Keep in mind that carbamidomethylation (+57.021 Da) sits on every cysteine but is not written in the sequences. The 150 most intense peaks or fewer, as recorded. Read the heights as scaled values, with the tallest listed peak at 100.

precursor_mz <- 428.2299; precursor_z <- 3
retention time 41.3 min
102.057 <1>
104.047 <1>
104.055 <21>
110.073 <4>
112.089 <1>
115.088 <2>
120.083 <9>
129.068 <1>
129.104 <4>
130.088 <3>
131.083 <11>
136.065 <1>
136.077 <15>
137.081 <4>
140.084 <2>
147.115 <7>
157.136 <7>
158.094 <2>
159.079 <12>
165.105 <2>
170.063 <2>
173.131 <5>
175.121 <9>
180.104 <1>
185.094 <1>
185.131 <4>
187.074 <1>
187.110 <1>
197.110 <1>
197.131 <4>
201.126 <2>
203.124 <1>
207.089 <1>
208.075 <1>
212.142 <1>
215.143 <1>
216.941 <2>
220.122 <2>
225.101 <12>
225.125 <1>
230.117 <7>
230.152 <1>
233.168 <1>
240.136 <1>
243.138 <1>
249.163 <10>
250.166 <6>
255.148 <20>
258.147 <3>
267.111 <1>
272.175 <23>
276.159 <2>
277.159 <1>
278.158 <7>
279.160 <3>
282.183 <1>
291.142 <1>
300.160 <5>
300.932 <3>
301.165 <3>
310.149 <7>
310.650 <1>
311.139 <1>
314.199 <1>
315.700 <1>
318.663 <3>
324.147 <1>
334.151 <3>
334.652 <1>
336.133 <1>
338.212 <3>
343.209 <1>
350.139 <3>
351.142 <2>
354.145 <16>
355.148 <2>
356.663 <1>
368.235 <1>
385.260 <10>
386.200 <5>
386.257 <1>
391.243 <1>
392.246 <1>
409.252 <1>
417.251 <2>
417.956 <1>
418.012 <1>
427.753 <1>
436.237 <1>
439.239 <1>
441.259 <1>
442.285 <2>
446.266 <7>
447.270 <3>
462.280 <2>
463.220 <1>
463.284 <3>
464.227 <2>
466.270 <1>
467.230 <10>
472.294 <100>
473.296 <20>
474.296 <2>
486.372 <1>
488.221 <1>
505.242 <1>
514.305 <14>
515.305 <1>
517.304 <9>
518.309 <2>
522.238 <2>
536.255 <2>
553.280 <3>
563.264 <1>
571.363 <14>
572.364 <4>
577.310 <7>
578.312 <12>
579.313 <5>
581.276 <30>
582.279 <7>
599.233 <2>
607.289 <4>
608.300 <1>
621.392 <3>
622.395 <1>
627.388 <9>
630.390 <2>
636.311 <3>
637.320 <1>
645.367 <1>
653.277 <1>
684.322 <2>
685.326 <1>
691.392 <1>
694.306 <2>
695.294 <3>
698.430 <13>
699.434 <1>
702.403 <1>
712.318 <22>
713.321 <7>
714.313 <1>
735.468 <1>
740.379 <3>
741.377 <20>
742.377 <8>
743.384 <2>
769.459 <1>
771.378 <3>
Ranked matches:
* SHEINMVSIPR | 0.99
Mods: none | Chemical formula: C54H91N17O17S | Calculated monoisotopic mass: 1281.6500 Da | Error: +13.9 ppm | Bonds covered: 9 of 10 | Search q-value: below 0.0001 | Neutral mass: 1281.668 Da | Order not shown by the fragments: S1-H2
Ions assigned: [(102.057, "E immonium"), (104.055, "M immonium"), (110.073, "H immonium"), (112.089, "R-NH3 immonium"), (158.094, "y1-NH3"), (173.131, "SI-CO internal"), (175.121, "y1"), (187.110, "VS internal"), (201.126, "SI internal"), (207.089, "b2-H2O"), (215.143, "EI-CO internal"), (225.101, "b2"), (225.125, "EI-H2O internal"), (243.138, "EI internal"), (255.148, "y2-NH3"), (267.111, "HE internal"), (272.175, "y2"), (291.142, "b5^2+"), (336.133, "b3-H2O"), (354.145, "b3"), (355.148, "b3 isotope"), (356.663, "b6^2+"), (368.235, "y3-NH3"), (385.260, "y3"), (439.239, "a4"), (467.230, "b4"), (472.294, "y4"), (473.296, "y4 isotope"), (474.296, "y4 2nd isotope"), (488.221, "EINM internal"), (553.280, "a5"), (563.264, "b5-H2O"), (571.363, "y5"), (572.364, "y5 isotope"), (581.276, "b5"), (582.279, "b5 isotope"), (684.322, "a6"), (685.326, "a6 isotope"), (694.306, "b6-H2O"), (695.294, "b6-NH3"), (702.403, "y6"), (712.318, "b6"), (713.321, "b6 isotope")]
Likely co-fragmented peptide: IYDALMK (2+), giving y1 147.115, b2 277.159, y2 278.158, y3 391.243, y4 462.280, y5 577.310, y6 740.379

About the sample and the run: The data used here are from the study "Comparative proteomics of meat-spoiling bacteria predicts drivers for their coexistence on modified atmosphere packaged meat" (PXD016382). Experimental condition: material: bacterial cells; medium: meat simulation medium; time: exponential growth phase. The enzyme used for digestion was trypsin. Spectra were acquired by HCD fragmentation; the instrument was Q Exactive HF-X.